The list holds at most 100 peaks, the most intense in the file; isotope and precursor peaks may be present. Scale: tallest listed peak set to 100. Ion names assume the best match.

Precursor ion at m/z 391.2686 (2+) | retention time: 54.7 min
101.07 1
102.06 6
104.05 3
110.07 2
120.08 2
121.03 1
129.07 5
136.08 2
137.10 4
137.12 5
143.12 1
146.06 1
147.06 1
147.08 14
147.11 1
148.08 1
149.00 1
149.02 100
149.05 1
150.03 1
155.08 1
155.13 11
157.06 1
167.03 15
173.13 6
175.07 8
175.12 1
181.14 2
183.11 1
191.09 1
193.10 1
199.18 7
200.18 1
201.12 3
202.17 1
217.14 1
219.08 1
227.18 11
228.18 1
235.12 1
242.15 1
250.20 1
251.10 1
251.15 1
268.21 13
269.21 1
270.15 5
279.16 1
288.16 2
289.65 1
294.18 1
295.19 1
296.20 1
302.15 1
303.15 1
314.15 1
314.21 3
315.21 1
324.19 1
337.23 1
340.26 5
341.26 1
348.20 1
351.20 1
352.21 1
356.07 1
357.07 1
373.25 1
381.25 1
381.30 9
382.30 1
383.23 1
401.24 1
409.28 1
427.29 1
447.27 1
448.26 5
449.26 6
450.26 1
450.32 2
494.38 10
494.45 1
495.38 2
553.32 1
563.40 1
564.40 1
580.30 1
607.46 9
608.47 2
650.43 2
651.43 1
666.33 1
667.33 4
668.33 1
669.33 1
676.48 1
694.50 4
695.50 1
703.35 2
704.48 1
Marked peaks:
155.13 y1+ +K[Label:13C(6)15N(2)]
268.21 y2+ +L
381.30 y3+ +I
494.38 y4+ +I
607.46 y5+ +L
694.50 y6+ +S
175.07 b2+ +SS
288.16 b3+ +L
401.24 b4+ +I
137.12 y1-H2O+
250.20 y2-H2O+
676.48 y6-H2O+
157.06 b2-H2O+
270.15 b3-H2O+
383.23 b4-H2O+
147.08 a2+
296.20 int(SLI-H2O)
314.21 int(SLI)
340.26 int(LII)
427.29 int(SLII)
148.08 a2+ isotope
269.21 y2+ isotope
315.21 int(SLI) isotope
341.26 int(LII) isotope
382.30 y3+ isotope
495.38 y4+ isotope
608.47 y5+ isotope
695.50 y6+ isotope
Peptide call: SSLIILK[Label:13C(6)15N(2)], fair, 80% or SSILIIK[Label:13C(6)15N(2)], speculative, 10% or SSLIIIK[Label:13C(6)15N(2)], speculative, 10%

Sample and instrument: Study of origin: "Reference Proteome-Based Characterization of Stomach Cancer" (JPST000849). Sampled organism(s): Homo sapiens. Experimental condition: strain: SNU-16; material: cells; health: stomach cancer; fraction: fraction 6. enzyme=trypsin. The measurements used Q Exactive as the mass spectrometer and HCD for fragmentation.